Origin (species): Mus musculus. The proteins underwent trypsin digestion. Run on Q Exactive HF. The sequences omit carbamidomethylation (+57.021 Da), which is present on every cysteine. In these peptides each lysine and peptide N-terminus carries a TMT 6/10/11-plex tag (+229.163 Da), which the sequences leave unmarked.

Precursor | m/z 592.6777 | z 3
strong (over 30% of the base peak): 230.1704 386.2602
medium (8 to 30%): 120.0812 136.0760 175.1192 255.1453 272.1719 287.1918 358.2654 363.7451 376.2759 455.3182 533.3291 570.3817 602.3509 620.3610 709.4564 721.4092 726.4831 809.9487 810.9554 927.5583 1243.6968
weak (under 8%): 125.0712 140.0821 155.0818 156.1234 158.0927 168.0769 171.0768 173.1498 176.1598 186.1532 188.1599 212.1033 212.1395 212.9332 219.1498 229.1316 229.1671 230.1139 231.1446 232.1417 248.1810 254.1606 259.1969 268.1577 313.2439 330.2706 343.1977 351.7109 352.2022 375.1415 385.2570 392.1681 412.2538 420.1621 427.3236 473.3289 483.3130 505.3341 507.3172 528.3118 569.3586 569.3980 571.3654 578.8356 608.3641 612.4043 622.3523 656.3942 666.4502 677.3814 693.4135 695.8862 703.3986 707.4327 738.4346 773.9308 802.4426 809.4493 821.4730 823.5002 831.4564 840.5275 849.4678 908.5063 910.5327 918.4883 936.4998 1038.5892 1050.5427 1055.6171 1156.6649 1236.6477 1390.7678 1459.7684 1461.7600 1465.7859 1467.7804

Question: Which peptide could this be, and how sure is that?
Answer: GVFSTQSNPKPR
How sure: confident
Lower-ranked matches: none close

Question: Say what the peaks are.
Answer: 230.1704 [cleaved tag]; 386.2602 [b_2+]; 533.3291 [b_3+]; 620.3610 [b_4+]; 120.0812 [immonium F]; 726.4831 [y_4+]; 272.1719 [y_2+]; 358.2654 [a_2+]; 287.1918 [b_1+]; 455.3182 [int(PK)]; 255.1453 [y_2-NH3+]; 709.4564 [y_4-NH3+]; 175.1192 [y_1+]; 363.7451 [y_4++]; 927.5583 [y_6+]; 721.4092 [b_5+]; 602.3509 [b_4-H2O+]; 1243.6968 [y_9+]; 849.4678 [b_6+]; 1050.5427 [b_8+]; 703.3986 [b_5-H2O+]; 695.8862 [y_10++]; 505.3341 [a_3+]; 693.4135 [a_5+]; 1156.6649 [y_8+]; 1055.6171 [y_7+]; 936.4998 [b_7+]; 656.3942 [int(SNPK)]; 1390.7678 [y_10+]; 840.5275 [y_5+]; 254.1606 [y_2-H2O+]; 259.1969 [a_1+]; 427.3236 [int(PK-CO)]; 158.0927 [y_1-NH3+]; 569.3586 [int(NPK)]; 823.5002 [y_5-NH3+]; 622.3523 [y_9++]; 230.1139 [int(TQ)]; 821.4730 [a_6+]; 412.2538 [y_5-NH3++]; 612.4043 [y_3-NH3+]; 910.5327 [y_6-NH3+]; 528.3118 [y_7++]; 1038.5892 [y_7-NH3+]; 918.4883 [b_7-H2O+]; 831.4564 [b_6-H2O+]; 578.8356 [y_8++]; 212.1033 [int(NP)]; 908.5063 [a_7+]

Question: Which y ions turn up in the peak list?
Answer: y1, y2, y4, y5, y6, y7, y8, y9 and y10.

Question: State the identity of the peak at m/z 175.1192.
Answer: Ion: y_1+. m/z: 175.1192. Corresponds to the last residue (R), charge 1+.

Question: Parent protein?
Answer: Fumarylacetoacetase (Fah, P35505), residues 20 to 31.

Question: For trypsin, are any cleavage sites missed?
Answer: None were missed.